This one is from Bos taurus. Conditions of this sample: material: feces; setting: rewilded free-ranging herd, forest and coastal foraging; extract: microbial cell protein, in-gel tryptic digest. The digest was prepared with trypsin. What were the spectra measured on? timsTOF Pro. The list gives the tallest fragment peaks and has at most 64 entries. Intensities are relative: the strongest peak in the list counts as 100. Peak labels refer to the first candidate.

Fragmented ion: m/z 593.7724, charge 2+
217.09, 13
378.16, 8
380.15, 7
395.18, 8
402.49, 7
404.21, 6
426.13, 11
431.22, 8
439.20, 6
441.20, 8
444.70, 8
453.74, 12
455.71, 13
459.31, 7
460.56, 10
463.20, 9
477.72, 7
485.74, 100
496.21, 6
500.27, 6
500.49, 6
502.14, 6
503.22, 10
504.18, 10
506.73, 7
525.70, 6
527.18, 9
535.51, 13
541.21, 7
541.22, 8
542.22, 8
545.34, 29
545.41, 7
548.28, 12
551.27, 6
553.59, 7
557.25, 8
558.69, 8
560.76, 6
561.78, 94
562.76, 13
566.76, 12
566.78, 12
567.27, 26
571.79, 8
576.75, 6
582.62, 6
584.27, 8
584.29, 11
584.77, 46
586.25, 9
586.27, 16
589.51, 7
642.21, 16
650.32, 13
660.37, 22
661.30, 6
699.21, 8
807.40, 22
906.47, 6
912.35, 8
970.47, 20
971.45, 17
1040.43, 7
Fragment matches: b3 at 380.15, y7++ at 404.21, YM[Oxidation]D internal at 426.13, y8-CH4SO++ at 453.74, y8++ at 485.74, b4 at 527.18, y5 at 545.34, p-CH4SO++ at 561.78, p-H2O++ at 584.77, b5 at 642.21, y6 at 660.37, y7 at 807.40, y8-CH4SO at 906.47, b8 at 912.35, y8 at 970.47, b9 at 1040.43
Peptide call: SEYM[Oxidation]DGNVKK (confidence 99%)
Modifications: oxidation on M4
Elemental formula: C49H79N13O19S
Calculated monoisotopic mass: 1185.5336 Da
Precursor error: -2.8 ppm
Intensity explained: 49%
Bond coverage: 6 of 9
From protein: Aminopeptidase N (ANPEP, P79098)
Order taken from the database: S1-E2, G6-V8